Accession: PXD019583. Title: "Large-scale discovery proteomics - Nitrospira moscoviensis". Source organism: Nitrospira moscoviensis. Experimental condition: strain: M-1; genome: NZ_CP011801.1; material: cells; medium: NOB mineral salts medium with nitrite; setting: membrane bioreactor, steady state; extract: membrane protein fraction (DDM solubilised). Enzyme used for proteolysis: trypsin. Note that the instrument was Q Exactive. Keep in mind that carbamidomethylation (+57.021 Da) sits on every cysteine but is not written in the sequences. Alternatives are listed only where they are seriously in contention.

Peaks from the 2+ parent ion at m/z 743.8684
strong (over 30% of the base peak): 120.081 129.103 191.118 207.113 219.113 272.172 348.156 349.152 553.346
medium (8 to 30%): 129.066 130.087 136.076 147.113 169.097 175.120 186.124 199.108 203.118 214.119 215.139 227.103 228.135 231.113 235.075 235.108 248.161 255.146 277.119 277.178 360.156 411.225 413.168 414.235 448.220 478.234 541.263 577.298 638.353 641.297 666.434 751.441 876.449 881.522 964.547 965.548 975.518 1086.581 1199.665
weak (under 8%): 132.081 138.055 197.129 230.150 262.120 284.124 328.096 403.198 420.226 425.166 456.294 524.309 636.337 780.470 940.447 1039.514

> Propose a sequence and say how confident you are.
SFNVVALDYPSM[Oxidation]K
Posterior probability: 0.99

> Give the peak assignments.
120.08 -> F immonium | 348.16 -> internal-YPS | 207.11 -> a2 | 349.15 -> b3 | 129.10 -> y1-18 | 478.23 -> y4 | 414.24 -> y4-64 | 136.08 -> Y immonium | 235.11 -> b2 | 876.45 -> y8-64 | 147.11 -> y1 | 641.30 -> y5 | 975.52 -> y9-64 | 448.22 -> b4 | 577.30 -> y5-64 | 277.12 -> y2-17 | 130.09 -> y1-17 | 420.23 -> a4 | 230.15 -> y2-64 | 940.45 -> y8 | 1039.51 -> y9

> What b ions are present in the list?
b2, b3 and b4.